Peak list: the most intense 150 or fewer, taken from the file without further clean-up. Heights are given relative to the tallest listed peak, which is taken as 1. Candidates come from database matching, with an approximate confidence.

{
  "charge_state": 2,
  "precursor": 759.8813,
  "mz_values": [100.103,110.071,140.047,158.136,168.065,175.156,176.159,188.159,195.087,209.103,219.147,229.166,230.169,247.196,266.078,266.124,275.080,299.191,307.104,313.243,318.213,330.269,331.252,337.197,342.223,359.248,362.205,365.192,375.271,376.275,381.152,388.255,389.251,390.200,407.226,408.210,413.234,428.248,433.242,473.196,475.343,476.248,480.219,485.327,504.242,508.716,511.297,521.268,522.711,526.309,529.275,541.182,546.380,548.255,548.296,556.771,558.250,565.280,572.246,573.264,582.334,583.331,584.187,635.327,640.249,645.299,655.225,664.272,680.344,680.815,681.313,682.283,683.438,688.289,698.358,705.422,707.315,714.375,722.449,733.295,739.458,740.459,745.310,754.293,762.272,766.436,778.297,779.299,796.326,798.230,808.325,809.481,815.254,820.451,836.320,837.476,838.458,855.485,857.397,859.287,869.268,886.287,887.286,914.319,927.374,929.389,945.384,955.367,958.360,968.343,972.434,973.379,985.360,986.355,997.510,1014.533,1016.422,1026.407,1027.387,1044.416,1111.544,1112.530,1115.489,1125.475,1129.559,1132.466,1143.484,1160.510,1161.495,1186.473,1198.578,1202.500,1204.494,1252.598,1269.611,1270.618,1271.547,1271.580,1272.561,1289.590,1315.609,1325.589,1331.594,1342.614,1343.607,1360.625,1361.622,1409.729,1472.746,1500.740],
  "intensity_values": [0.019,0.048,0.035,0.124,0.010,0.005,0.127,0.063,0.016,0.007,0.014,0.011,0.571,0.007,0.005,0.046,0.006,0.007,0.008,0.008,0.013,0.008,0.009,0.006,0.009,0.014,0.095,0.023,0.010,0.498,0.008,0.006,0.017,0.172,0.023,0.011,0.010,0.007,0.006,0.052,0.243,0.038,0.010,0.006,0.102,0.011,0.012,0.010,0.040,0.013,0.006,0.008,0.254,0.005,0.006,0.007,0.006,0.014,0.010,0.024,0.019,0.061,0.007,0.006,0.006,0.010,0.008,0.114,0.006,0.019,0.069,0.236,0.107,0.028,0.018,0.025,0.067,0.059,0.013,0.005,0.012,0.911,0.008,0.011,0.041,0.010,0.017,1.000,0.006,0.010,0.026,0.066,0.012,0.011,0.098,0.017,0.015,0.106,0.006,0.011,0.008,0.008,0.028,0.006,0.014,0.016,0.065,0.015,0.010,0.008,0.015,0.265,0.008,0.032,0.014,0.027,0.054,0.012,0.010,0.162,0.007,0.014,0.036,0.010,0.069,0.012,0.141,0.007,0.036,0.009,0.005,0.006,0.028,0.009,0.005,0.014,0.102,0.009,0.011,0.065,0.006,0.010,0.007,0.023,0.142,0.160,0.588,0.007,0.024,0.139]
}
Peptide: [+229.1629]-C[+57.0215]NC[+57.0215]N[+0.9840]GHAVK[+229.1629]
ID confidence: 99%
Alternative assignments: none
PTMs: a TMT 6/10/11-plex tag on the N-terminus, carbamidomethylation on C1, carbamidomethylation on C3, deamidation on N4 and a TMT 6/10/11-plex tag on K9; Chemical formula: C56[13C]8H105N17[15N]2O19S2; Calculated mass: 1517.7485 Da; Error: -0.3 ppm; Backbone bonds with an ion: 8 of 8; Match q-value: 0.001; Protein match: Laminin subunit beta-1 (NEMVEDRAFT_v1g187372, A7S9X8); Location: 320-328; Species: Nematostella vectensis; Residues whose order the peaks leave open: none
Peak annotations: 779.299 b(4), 740.459 y(5), 230.169 cleaved tag, 376.275 y(1), 973.379 b(6), 546.380 y(3), 475.343 y(2), 390.200 b(1), 1044.416 b(7), 1143.484 b(8), 664.272 b(3), 683.438 y(4), 855.485 y(6), 504.242 b(2), 836.320 b(5), 362.205 a(1), 1129.559 y(8), 945.384 a(6), 1016.422 a(7), 110.071 immonium H, 266.124 internal GHA, 762.272 b(4)-NH3, 522.711 b(7)(2+), 476.248 a(2), 1115.489 a(8), 808.325 a(5), 365.192 internal GHAV, 195.087 internal GH, 838.458 y(6)-NH3, 955.367 b(6)-H2O, 565.280 y(8)(2+), 1112.530 y(8)-NH3, 359.248 y(1)-NH3, 1026.407 b(7)-H2O, 1027.387 b(7)-NH3, 1125.475 b(8)-H2O, 572.246 b(8)(2+), 342.223 y(4)(2+), 381.152 internal N[+0.9840]GHA, 556.771 y(8)-NH3(2+), 209.103 internal HA, 428.248 y(6)(2+), 275.080 internal NC[+57.0215]

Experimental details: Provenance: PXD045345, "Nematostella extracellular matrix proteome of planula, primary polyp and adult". Species of origin: Nematostella vectensis. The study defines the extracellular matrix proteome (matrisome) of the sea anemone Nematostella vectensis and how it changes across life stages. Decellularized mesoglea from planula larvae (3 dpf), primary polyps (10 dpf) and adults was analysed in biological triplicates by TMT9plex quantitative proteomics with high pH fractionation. Recorded for this sample: material: decellularized mesoglea (extracellular matrix). Protease used: trypsin. Run on Q Exactive.